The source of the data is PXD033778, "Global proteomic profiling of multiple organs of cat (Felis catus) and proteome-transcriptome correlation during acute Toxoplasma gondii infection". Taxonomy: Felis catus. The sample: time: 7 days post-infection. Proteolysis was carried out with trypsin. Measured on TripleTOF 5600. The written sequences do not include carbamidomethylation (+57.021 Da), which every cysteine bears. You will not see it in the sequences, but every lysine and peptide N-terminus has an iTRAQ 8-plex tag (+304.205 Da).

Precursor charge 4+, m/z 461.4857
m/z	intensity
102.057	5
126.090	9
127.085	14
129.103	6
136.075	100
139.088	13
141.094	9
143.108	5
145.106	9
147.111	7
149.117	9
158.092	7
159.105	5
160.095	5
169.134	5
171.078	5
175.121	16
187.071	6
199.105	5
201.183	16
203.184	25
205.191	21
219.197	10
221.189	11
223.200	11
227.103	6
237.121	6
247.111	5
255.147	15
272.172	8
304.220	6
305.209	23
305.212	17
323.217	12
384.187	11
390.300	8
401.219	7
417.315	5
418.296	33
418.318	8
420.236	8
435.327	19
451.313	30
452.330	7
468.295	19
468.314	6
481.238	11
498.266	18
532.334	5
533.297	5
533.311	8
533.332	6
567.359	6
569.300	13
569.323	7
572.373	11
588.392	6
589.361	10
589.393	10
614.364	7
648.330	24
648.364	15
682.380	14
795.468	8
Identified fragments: 102.057 -> immonium E, 136.075 -> immonium Y, 305.212 -> cleaved tag, 390.300 -> a1, 418.296 -> b1, 451.313 -> y1, 533.332 -> b2, 648.364 -> b3
Rank 1: LDDMGEYTYK
Confidence: 85%
Could also be: something unlisted (confidence 15%)
Intensity explained: 27%; Backbone bonds with an ion: 4 of 9; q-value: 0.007; From protein: Titin (TTN, A0ABI8A553); Protein positions: 2674-2683; Precursor neutral mass: 1841.914 Da; Stretches of unproven order: M4-Y9